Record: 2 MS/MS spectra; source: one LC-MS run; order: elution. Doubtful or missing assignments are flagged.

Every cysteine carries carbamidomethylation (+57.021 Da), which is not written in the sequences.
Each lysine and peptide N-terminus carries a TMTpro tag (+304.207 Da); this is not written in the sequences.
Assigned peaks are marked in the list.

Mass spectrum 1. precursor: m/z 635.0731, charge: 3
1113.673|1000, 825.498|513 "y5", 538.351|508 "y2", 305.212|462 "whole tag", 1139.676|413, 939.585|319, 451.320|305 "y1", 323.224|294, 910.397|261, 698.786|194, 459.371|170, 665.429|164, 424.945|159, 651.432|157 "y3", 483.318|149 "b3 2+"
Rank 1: KVEISSLSK
Estimated confidence: 0.95

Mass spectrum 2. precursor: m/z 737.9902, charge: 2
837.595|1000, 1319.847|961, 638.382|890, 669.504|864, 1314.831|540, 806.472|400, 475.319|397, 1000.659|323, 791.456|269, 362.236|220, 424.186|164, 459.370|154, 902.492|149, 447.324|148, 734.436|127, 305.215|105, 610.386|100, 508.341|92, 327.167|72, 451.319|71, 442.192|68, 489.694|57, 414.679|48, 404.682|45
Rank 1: not identified

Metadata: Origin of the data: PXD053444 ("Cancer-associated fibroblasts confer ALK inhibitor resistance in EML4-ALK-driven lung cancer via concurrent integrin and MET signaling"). The sample was taken from Homo sapiens. Urea lysis, reduction/alkylation, Lys-C digestion, TMTpro 16-plex labelling, pooling, high-pH reversed-phase fractionation into 24 concatenated fractions; nanoLC C18 120-min gradient, Q Exactive HF-X, top-20 DDA. Sample details: run type: fraction series; extract: whole proteome (no phospho-enrichment); tmt channels: vehicle (DMSO) or ALK inhibitor (AL1), monoculture or coculture with fibroblasts, 4 replicates each; fraction: 24.